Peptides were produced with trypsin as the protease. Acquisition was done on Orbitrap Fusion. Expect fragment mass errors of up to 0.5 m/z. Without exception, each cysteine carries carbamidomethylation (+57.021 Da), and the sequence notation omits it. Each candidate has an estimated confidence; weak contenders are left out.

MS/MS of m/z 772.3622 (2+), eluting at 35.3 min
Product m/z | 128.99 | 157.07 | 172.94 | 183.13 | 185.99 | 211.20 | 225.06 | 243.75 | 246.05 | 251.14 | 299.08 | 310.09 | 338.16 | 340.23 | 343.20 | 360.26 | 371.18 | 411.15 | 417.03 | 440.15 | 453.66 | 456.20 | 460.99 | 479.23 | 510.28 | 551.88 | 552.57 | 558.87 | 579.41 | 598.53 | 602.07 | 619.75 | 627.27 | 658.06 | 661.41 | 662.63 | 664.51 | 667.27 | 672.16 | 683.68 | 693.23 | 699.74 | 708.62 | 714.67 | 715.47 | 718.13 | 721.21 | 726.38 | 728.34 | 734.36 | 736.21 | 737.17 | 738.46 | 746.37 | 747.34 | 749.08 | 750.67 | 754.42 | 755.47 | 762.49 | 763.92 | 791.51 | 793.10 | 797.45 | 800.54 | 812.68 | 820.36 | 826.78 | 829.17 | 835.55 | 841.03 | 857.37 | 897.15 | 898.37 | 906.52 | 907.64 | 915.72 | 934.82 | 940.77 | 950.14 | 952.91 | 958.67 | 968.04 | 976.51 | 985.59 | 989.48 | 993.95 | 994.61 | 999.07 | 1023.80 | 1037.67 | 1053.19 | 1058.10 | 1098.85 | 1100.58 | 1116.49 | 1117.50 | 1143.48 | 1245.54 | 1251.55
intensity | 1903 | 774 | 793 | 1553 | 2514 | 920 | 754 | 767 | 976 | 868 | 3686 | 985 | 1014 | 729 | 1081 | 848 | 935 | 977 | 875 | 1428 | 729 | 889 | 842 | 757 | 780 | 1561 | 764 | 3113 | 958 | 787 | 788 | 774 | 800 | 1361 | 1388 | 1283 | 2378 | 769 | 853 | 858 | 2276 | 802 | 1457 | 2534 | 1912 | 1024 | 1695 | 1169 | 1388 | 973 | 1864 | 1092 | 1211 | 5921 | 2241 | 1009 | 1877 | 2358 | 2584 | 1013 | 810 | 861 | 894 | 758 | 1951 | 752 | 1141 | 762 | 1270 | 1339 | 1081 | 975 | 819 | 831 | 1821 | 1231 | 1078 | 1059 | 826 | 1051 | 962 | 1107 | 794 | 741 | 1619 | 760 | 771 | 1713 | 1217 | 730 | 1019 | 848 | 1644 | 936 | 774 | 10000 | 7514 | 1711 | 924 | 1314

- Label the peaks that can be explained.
  360.26 y3; 746.37 y7; 906.52 y8; 453.66 y8++; 510.28 y9++; 1116.49 y10; 558.87 y10++; 1245.54 y11; 185.99 b2; 299.08 b3; 157.07 y1-H2O; 343.20 y3-NH3; 411.15 b4-NH3; 747.34 y7 M+1; 907.64 y8 M+1; 1117.50 y10 M+1

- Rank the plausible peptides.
  1. ANLEPLCPSSDGQR - near certain